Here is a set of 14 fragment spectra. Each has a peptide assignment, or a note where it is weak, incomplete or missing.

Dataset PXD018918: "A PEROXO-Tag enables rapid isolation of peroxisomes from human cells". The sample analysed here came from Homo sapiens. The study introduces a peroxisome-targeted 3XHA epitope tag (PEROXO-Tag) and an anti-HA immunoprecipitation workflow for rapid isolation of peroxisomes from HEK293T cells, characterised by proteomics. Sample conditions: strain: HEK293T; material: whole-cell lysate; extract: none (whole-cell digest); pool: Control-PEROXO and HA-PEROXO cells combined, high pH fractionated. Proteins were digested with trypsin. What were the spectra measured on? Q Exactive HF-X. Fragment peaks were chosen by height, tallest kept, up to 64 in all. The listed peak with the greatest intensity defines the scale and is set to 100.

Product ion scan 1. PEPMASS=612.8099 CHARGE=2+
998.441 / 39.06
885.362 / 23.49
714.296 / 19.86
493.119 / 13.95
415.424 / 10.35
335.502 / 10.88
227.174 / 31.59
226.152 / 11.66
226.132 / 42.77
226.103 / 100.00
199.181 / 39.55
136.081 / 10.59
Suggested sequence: ILIGNPGC[+45.9877]TYK (90%)
Modified residues: methylthio (MMTS) blocking on C8
Monoisotopic mass: 1223.6043 Da
Share of listed intensity explained: 43%
Peak assignments:
714.296,y6
885.362,y8
998.441,y9
227.174,b2
199.181,a2

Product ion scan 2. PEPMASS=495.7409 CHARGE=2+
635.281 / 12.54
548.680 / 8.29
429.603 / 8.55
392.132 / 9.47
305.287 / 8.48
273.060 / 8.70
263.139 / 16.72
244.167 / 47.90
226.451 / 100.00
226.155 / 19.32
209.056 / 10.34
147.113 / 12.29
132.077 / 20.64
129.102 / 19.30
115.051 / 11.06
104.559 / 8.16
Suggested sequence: NQLC[+45.9877]EIPK (90%)
Modified residues: methylthio (MMTS) blocking on C4
Monoisotopic mass: 989.4674 Da
Share of listed intensity explained: 38%
Peak assignments:
147.113,y1
244.167,y2
635.281,y5
129.102,y1-H2O
226.155,y2-H2O
392.132,LC[+45.9877]E internal

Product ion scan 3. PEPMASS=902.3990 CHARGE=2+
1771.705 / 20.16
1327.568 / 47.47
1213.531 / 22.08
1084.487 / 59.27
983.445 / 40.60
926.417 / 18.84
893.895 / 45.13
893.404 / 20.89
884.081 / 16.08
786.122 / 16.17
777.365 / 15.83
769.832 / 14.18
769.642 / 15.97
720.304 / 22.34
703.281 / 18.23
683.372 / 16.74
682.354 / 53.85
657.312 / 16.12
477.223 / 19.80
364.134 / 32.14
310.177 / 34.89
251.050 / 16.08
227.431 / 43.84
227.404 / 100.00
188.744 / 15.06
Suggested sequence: TC[+45.9877]LLNETGDEPFQYK (99%)
Modified residues: methylthio (MMTS) blocking on C2
Monoisotopic mass: 1802.7855 Da
Share of listed intensity explained: 63%
Peak assignments:
310.177,y2
682.354,y5
926.417,y7
983.445,y8
1084.487,y9
1213.531,y10
1327.568,y11
777.365,y13^2+
251.050,b2
364.134,b3
477.223,b4
720.304,b6
703.281,b6-NH3
893.404,parent-H2O^2+
893.895,parent-NH3^2+

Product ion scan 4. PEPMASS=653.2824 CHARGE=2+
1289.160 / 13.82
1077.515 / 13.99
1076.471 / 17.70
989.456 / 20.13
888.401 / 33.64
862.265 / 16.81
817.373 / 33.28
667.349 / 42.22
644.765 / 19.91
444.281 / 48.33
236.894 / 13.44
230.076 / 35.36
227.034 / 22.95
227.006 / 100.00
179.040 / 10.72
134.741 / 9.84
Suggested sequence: DNSTAC[+45.9877]SHPVTK (90%)
Modified residues: methylthio (MMTS) blocking on C6
Monoisotopic mass: 1304.5489 Da
Share of listed intensity explained: 50%
Peak assignments:
444.281,y4
817.373,y7
888.401,y8
989.456,y9
1076.471,y10
230.076,b2
862.265,b8
644.765,parent-NH3^2+

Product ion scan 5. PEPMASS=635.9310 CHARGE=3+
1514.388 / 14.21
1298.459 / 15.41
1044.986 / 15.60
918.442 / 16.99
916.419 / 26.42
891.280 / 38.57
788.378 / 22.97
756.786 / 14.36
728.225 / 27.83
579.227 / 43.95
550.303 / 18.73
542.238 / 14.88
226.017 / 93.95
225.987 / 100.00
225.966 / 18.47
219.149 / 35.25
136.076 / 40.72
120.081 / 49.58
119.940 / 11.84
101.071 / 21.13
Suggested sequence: FVFHQEQVYC[+45.9877]PDC[+45.9877]AK (90%)
Modified residues: methylthio (MMTS) blocking on C10 and methylthio (MMTS) blocking on C13
Monoisotopic mass: 1904.7718 Da
Share of listed intensity explained: 52%
Peak assignments:
579.227,y5
728.225,y6
891.280,y7
756.786,y12^2+
788.378,b6
916.419,b7
219.149,a2
542.238,FHQE internal
101.071,imm Q
120.081,imm F
136.076,imm Y

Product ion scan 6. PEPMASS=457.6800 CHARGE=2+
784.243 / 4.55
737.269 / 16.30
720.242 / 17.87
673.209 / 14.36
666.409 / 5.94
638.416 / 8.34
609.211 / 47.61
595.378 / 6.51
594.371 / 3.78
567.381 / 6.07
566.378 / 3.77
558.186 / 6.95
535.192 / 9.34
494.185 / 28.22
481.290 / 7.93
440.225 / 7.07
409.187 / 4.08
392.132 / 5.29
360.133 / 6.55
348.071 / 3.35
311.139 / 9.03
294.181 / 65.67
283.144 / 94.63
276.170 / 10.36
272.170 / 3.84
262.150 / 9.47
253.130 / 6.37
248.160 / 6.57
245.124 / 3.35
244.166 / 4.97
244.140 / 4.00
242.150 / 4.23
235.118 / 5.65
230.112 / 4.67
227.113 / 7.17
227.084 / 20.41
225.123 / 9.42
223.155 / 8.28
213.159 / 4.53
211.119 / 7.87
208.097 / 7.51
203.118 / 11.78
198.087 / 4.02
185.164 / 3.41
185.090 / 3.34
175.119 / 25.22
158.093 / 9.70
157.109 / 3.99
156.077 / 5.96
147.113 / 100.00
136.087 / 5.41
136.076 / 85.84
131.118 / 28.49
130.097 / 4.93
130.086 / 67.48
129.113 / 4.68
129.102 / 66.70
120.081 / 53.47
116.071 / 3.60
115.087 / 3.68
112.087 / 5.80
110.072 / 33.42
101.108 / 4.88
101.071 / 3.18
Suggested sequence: LQDC[+45.9877]M[+15.9949]SR (90%)
Modified residues: methylthio (MMTS) blocking on C4 and oxidation on M5
Monoisotopic mass: 913.3456 Da
Share of listed intensity explained: 20%
Peak assignments:
175.119,y1
262.150,y2
409.187,y3
558.186,y4
673.209,y5
242.150,b2
157.109,y1-H2O
158.093,y1-NH3
244.140,y2-H2O
245.124,y2-NH3
494.185,y4-CH4SO
609.211,y5-CH4SO
737.269,y6-CH4SO
784.243,y6-NH3
392.132,y6-H2O^2+
225.123,b2-NH3
101.071,imm Q
112.087,imm R-NH3
129.113,imm R

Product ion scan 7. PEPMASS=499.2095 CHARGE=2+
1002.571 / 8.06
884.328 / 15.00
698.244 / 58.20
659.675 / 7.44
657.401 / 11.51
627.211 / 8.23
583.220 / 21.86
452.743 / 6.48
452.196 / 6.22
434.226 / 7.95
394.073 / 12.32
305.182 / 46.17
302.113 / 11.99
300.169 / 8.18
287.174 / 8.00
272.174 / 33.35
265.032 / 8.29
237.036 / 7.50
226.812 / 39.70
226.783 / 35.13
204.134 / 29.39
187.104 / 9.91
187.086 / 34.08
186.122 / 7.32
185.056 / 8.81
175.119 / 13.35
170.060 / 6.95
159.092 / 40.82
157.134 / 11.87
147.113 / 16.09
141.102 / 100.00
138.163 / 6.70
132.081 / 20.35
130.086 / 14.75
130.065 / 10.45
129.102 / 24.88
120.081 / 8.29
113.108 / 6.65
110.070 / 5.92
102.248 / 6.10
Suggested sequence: LWDC[+45.9877]ETGK (99%)
Modified residues: methylthio (MMTS) blocking on C4
Monoisotopic mass: 996.4045 Da
Share of listed intensity explained: 51%
Peak assignments:
147.113,y1
204.134,y2
305.182,y3
434.226,y4
583.220,y5
698.244,y6
884.328,y7
300.169,b2
129.102,y1-H2O
130.086,y1-NH3
186.122,y2-H2O
187.104,y2-NH3
287.174,y3-H2O
272.174,a2
237.036,DC[+45.9877]-CO internal
265.032,DC[+45.9877] internal
302.113,WD internal
394.073,DC[+45.9877]E internal
159.092,imm W

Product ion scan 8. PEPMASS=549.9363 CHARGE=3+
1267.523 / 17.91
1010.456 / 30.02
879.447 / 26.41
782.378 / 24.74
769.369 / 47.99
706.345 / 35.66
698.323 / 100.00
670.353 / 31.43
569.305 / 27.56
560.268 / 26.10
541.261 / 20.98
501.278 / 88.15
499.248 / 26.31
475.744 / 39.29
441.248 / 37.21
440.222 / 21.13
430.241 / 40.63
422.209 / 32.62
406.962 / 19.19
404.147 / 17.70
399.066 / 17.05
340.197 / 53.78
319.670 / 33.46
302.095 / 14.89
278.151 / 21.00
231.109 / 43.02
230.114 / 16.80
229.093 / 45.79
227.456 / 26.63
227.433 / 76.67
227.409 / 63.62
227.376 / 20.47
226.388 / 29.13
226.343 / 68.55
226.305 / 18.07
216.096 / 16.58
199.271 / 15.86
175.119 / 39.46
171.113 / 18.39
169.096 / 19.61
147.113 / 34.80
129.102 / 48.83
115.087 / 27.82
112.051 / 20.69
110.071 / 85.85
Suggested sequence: RPQGGSDAPSGHAAPSR (90%)
Modified residues: none
Monoisotopic mass: 1646.7873 Da
Share of listed intensity explained: 38%
Peak assignments:
175.119,y1
430.241,y4
501.278,y5
319.670,y6^2+
782.378,y8
879.447,y9
440.222,y9^2+
475.744,y10^2+
698.323,b7
769.369,b8
1010.456,b11
422.209,b4-NH3
110.071,imm H

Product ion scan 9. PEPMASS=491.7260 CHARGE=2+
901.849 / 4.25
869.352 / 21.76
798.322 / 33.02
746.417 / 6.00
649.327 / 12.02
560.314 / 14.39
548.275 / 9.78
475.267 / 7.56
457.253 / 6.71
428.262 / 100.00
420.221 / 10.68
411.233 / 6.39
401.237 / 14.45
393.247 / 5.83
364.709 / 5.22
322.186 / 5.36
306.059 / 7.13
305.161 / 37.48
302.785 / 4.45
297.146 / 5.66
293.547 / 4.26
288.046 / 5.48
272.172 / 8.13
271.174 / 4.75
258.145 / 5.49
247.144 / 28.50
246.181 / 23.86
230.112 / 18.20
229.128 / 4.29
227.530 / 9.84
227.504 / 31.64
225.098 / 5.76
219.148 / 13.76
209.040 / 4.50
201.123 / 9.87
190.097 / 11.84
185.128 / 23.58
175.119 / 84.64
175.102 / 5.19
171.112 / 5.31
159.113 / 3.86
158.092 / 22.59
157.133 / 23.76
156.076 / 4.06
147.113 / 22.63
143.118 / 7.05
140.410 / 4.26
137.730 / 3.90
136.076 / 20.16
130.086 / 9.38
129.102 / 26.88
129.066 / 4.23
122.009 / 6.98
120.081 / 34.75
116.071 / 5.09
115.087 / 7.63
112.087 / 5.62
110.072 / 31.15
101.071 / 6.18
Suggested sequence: IAC[+45.9877]TQSSAR (99%)
Modified residues: methylthio (MMTS) blocking on C3
Monoisotopic mass: 981.4372 Da
Share of listed intensity explained: 29%
Peak assignments:
175.119,y1
420.221,y4
548.275,y5
649.327,y6
798.322,y7
869.352,y8
185.128,b2
158.092,y1-NH3
229.128,y2-NH3
157.133,a2
101.071,imm Q
112.087,imm R-NH3

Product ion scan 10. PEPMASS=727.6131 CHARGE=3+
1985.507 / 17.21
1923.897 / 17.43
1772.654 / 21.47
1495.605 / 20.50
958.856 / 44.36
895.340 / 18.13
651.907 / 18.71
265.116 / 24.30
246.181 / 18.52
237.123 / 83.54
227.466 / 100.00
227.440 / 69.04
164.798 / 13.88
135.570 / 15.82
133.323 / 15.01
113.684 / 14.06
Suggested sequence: TYEGMMHSSC[+45.9877]QQEMMDVK (60%)
Peak assignments:
246.181,y2
958.856,y16^2+
265.116,b2
237.123,a2

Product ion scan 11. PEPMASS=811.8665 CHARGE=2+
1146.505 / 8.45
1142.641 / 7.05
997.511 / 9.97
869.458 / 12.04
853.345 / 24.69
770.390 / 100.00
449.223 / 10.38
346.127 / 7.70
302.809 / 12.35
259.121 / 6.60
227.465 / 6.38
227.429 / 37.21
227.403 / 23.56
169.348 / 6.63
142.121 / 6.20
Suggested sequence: ITC[+45.9877]LC[+45.9877]QVPQNAANR (90%)
Modified residues: methylthio (MMTS) blocking on C3 and methylthio (MMTS) blocking on C5
Monoisotopic mass: 1621.7197 Da
Share of listed intensity explained: 58%
Peak assignments:
770.390,y7
869.458,y8
997.511,y9
1146.505,y10
853.345,b7
346.127,b3-H2O

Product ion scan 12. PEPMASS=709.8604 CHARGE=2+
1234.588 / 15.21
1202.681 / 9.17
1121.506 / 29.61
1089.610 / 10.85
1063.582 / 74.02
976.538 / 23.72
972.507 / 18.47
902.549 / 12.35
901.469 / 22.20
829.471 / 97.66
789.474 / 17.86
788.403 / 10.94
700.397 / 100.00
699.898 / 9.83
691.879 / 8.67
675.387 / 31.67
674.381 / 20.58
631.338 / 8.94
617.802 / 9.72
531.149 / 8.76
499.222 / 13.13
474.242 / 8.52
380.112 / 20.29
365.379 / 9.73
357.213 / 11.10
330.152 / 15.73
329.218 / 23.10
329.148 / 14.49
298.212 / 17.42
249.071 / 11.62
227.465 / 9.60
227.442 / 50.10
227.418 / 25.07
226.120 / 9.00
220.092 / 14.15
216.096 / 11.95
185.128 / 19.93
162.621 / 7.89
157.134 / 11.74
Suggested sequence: AILC[+45.9877]AIQNLEER (90%)
Modified residues: methylthio (MMTS) blocking on C4
Monoisotopic mass: 1417.7058 Da
Share of listed intensity explained: 18%
Peak assignments:
901.469,y7
972.507,y8
1121.506,y9
1234.588,y10
617.802,y10^2+
185.128,b2
298.212,b3
631.338,b6
157.134,a2

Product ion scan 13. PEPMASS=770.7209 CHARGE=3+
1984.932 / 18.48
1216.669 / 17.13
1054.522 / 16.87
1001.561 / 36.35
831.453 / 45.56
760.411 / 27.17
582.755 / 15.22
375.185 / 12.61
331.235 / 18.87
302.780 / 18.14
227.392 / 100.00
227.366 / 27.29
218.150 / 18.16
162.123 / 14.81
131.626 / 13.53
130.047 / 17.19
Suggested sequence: TTPYQIAC[+45.9877]GISQGLADNTVIAK (90%)
Modified residues: methylthio (MMTS) blocking on C8
Monoisotopic mass: 2309.1396 Da
Share of listed intensity explained: 43%
Peak assignments:
218.150,y2
331.235,y3
760.411,y7
831.453,y8
1001.561,y10
1216.669,y12
1054.522,y20^2+

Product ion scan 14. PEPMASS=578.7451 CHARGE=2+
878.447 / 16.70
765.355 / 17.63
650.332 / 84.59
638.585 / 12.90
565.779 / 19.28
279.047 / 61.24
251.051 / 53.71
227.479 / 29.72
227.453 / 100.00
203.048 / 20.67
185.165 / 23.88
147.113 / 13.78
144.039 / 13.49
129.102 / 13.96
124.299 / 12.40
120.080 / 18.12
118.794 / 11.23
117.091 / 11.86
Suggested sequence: C[+45.9877]EIDPMFQK (99%)
Modified residues: methylthio (MMTS) blocking on C1
Monoisotopic mass: 1155.4763 Da
Share of listed intensity explained: 52%
Peak assignments:
147.113,y1
650.332,y5
765.355,y6
878.447,y7
279.047,b2
129.102,y1-H2O
251.051,a2
120.080,imm F